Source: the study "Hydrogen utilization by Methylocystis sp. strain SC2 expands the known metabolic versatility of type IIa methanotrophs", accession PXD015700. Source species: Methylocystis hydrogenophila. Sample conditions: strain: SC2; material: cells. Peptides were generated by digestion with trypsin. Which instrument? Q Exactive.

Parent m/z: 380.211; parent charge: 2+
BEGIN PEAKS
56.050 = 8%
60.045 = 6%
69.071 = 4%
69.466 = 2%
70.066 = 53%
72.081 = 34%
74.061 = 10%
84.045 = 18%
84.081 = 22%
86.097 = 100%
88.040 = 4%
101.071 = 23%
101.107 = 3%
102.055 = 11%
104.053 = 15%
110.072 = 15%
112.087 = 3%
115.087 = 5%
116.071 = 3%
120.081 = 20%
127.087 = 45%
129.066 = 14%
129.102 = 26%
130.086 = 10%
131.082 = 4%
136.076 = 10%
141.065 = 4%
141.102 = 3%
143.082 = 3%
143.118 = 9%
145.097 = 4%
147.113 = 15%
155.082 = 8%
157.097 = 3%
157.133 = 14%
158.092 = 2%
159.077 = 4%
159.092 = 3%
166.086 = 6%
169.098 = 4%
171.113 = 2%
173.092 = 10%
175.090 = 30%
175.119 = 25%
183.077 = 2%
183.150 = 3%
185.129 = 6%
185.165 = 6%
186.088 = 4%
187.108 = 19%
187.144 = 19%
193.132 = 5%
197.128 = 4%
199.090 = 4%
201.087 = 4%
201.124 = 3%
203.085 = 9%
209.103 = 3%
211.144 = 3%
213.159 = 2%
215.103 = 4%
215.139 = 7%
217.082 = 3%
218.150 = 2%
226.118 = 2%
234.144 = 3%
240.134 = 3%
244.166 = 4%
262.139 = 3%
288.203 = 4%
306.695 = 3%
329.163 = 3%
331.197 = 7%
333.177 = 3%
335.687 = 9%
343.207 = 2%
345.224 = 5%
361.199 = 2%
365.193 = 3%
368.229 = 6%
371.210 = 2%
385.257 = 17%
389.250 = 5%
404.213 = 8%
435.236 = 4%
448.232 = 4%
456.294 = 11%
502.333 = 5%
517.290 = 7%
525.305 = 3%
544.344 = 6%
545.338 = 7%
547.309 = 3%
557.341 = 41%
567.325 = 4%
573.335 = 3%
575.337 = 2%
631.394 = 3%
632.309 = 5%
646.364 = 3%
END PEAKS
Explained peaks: 175.119 [y1] | 288.203 [y2] | 385.257 [y3] | 456.294 [y4] | 557.341 [y5] | 203.085 [b2] | 158.092 [y1-NH3] | 368.229 [y3-NH3] | 335.687 [y6-H2O++] | 175.090 [a2] | 371.210 [parent-H2O++] | 70.066 [Imm-P] | 74.061 [Imm-T] | 86.097 [Imm-L/I] | 104.053 [Imm-M] | 112.087 [Imm-R-NH3]
Best match: AMTAPLR (near certain, 98%)
PTMs: none; Theoretical neutral mass: 758.4109 Da; Cleavages seen: 5 of 6; Neutral mass: 758.407 Da; Order not fixed by the main ion series: A1-M2